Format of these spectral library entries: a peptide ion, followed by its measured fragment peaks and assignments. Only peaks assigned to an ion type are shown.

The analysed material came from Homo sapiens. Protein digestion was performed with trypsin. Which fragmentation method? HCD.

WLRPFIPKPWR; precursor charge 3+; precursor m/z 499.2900
(120.080 227) [imm(F)]
(159.092 815) [imm(W)]
(175.119 1521) [y1]
(226.155 3389) [int PK]
(229.629 538) [y3^2]
(245.128 229) [int PF]
(256.144 295) [int PW-CO]
(272.176 314) [a2]
(284.140 407) [int PW]
(293.676 108) [y4^2]
(342.204 1553) [y5^2]
(344.173 208) [y2-NH3]
(350.701 508) [b5^2]
(361.198 543) [y2]
(401.230 102) [int RPF]
(407.241 172) [b6^2]
(440.240 339) [y3-H2O]
(441.224 977) [y3-NH3]
(456.271 1093) [b3]
(458.251 10000) [y3]
(493.619 364) [precursor-NH3^3]
(493.953 529) [precursor-NH3^3 M+1]
(553.326 109) [b4]
(586.347 1458) [y4]
(598.855 301) [y9^2]
(655.398 843) [y10^2]
(666.373 443) [y5-NH3]
(672.396 2046) [a5]
(683.398 8530) [y5]
(700.393 6270) [b5]
(785.482 4207) [a6]
(796.451 363) [b6-NH3]
(813.477 4521) [b6]
(1038.625 224) [b8]
(1040.600 217) [y8]
ID confidence: 90%

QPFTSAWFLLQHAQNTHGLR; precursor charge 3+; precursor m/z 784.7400
(175.119 2013) [y1]
(208.108 2576) [b2-H2O]
(209.092 1213) [b2-NH3]
(221.128 2218) [int FT-CO]
(231.113 620) [int FT-H2O]
(249.123 1088) [int FT]
(345.224 1998) [y3]
(356.160 468) [b3-NH3]
(457.208 1844) [b4-NH3]
(482.283 1428) [y4]
(517.268 2494) [y9^2]
(572.293 1088) [y10-H2O^2]
(572.786 1681) [y10-NH3^2]
(583.335 1070) [y5]
(637.840 1862) [y11^2]
(694.378 1913) [y12^2]
(697.370 2542) [y6]
(759.409 936) [y13-NH3^2]
(767.915 2720) [y13^2]
(768.416 2942) [y13^2 M+1]
(778.732 3186) [precursor-H2O^3]
(779.070 10000) [precursor-NH3^3]
(800.370 1326) [b7-H2O]
(801.362 1165) [b7-NH3]
(825.434 3962) [y7]
(860.952 1602) [y14^2]
(879.446 640) [y8-NH3]
(896.472 7900) [y8]
(940.000 2393) [y16^2]
(940.494 3550) [y16^2 M+1]
(947.441 2192) [b8-H2O]
(990.513 1598) [y17^2]
(1033.532 5854) [y9]
(1060.523 1465) [b9-H2O]
(1061.528 1929) [b9-H2O M+1]
(1144.569 486) [y10-NH3]
(1161.582 3289) [y10]
(1173.612 995) [b10-H2O]
(1274.671 1814) [y11]
(1301.676 1085) [b11-H2O]
(1302.669 1429) [b11-H2O M+1]
(1387.752 612) [y12]
ID confidence: 99%

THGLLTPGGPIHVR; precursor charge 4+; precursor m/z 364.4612
(110.072 2432) [imm(H)]
(127.087 1165) [int PG-CO]
(155.082 2230) [int PG]
(167.093 564) [int HG-CO]
(175.119 2271) [y1]
(195.088 1870) [int HG]
(206.127 1176) [y3^2]
(212.103 2125) [int PGG]
(215.139 413) [int LT]
(237.136 530) [int HV]
(239.114 3459) [b2]
(257.161 371) [y2-NH3]
(261.657 564) [b5^2]
(274.187 2703) [y2]
(278.126 706) [b3-H2O]
(278.165 3450) [y8^3]
(296.135 4453) [b3]
(303.175 413) [b6-H2O^2]
(308.171 680) [int HGL]
(309.156 429) [int PGGP]
(311.195 2234) [y5^2]
(312.179 752) [b6^2]
(339.706 2175) [y6^2]
(368.217 3977) [y7^2]
(381.224 1671) [a4]
(391.210 534) [b4-H2O]
(394.222 730) [y3-NH3]
(409.220 4868) [b4]
(411.247 6123) [y3]
(416.743 6680) [y8^2]
(422.239 606) [int PGGPI]
(494.310 923) [a5]
(504.293 1633) [b5-H2O]
(522.304 5122) [b5]
(524.330 2246) [y4]
(559.300 386) [int PGGPIH]
(605.342 477) [b6-H2O]
(621.384 2388) [y5]
(623.354 364) [b6]
(678.404 3516) [y6]
(718.400 497) [y7-NH3]
(735.426 10000) [y7]
ID confidence: 99%

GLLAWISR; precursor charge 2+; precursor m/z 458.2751
(143.118 3999) [a2]
(157.134 699) [int LA-CO]
(159.092 778) [imm(W)]
(171.113 2365) [b2]
(175.119 1006) [y1]
(185.129 526) [int LA]
(230.129 126) [int AW-CO]
(245.126 409) [y2-NH3]
(258.124 977) [int AW]
(262.152 974) [y2]
(272.649 695) [y4-NH3^2]
(281.160 401) [y4^2]
(284.197 2137) [b3]
(327.239 205) [a4]
(355.235 221) [b4]
(358.207 213) [y3-NH3]
(371.207 536) [int LAW]
(375.235 2637) [y3]
(449.271 175) [precursor-H2O^2]
(544.288 213) [y4-NH3]
(561.315 7695) [y4]
(614.343 160) [y5-H2O]
(632.352 10000) [y5]
(745.435 5459) [y6]
ID confidence: 99%

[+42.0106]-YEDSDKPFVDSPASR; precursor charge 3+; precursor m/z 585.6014
(175.118 3123) [y1]
(245.127 685) [y2-NH3]
(333.187 479) [y3]
(430.238 2628) [y4]
(517.270 5508) [y5]
(614.291 565) [y6-H2O]
(632.297 10000) [y6]
(653.321 465) [y12^2]
(731.363 4971) [y7]
(762.289 1507) [b6-H2O]
(780.303 3368) [b6]
(860.425 581) [y8-H2O]
(878.437 1487) [y8]
(957.480 607) [y9-H2O]
(975.490 3255) [y9]
(1024.418 784) [b8]
ID confidence: 98%